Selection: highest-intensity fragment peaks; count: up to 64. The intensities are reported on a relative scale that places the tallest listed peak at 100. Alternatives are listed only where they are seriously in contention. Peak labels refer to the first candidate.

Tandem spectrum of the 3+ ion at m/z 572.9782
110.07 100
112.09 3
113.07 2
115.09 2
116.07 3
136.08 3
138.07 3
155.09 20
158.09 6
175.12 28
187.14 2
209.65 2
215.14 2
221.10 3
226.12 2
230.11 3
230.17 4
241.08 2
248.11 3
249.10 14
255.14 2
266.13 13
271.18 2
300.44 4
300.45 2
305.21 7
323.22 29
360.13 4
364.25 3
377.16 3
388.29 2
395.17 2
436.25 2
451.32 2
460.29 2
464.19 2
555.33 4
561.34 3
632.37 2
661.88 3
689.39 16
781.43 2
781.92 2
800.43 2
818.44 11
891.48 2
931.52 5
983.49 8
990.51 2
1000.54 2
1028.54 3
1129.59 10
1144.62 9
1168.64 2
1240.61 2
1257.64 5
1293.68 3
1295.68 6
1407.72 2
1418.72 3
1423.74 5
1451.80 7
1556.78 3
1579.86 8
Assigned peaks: {"immonium H": 110.07, "immonium R-NH3": 112.09, "y1-NH3": 158.09, "y1": 175.12, "int TL-CO": 187.14, "int TL": 215.14, "int GAT": 230.11, "y2-NH3": 271.18, "whole tag": 305.21, "y4": 460.29, "y5": 561.34, "y6": 632.37, "y7": 689.39, "y8-H2O": 800.43, "y8": 818.44, "y9": 931.52, "y10-H2O": 1000.54, "b6": 1028.54, "y11-H2O": 1129.59, "b9-NH3": 1240.61, "b9": 1257.64}
Candidates:
1. (tmtpro)-HQESIEGATATLR, probability 99%
Elemental formula: C66[13C]7H122N20[15N]2O25; Precursor mass error: +0.0 ppm; Protein: Obscurin (OBSCN, Q5VST9); Organism: Homo sapiens; Observed mass: 1715.913 Da

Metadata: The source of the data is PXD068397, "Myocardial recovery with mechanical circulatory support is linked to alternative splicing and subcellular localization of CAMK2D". The origin of the sample is Homo sapiens. Proteins were cut into peptides with trypsin. Instrument = Q Exactive HF-X. Charge deconvolution was applied to those fragments whose charge was readable.